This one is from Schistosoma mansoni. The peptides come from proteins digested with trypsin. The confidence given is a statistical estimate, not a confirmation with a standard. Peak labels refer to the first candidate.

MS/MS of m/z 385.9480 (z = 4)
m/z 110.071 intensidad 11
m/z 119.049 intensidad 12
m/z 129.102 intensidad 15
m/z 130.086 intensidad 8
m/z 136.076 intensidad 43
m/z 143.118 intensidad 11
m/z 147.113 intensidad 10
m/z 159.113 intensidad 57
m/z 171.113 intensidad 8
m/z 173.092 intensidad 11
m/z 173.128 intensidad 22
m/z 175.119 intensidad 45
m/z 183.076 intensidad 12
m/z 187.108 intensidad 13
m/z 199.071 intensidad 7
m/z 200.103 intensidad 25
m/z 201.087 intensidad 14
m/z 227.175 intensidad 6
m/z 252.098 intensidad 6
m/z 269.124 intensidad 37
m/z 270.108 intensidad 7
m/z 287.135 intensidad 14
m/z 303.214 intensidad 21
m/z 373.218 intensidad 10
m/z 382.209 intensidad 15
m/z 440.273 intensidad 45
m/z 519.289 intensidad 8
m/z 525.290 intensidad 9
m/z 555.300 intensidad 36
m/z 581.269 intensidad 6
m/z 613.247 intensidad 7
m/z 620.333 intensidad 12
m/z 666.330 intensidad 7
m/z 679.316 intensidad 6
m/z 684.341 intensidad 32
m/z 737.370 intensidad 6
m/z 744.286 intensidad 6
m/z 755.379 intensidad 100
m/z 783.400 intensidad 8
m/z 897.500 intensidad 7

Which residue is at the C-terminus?
Arginine, i.e. R.

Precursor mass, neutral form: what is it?
1539.763 Da = 4 × (m/z − 1.00728).

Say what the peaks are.
imm(H) = 110.071, int VA-CO = 143.118, int SV-CO = 159.113, int VA = 171.113, int AE-CO = 173.092, y(1) = 175.119, b(2)-NH3 = 183.076, int SV = 187.108, b(2) = 200.103, int AE = 201.087, b(3)-H2O = 269.124, b(3)-NH3 = 270.108, b(3) = 287.135, y(2) = 303.214, b(4)-H2O = 382.209, y(3) = 440.273, y(4) = 555.300, y(5)-H2O = 666.330, y(5) = 684.341, y(6)-H2O = 737.370, y(6) = 755.379

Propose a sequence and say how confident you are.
{"AQSIAESVAEDHKR": "99%"}

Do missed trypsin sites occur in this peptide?
The peptide has 1, after K13.

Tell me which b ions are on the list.
b2 and b3.

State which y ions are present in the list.
y1, y2, y3, y4, y5 and y6.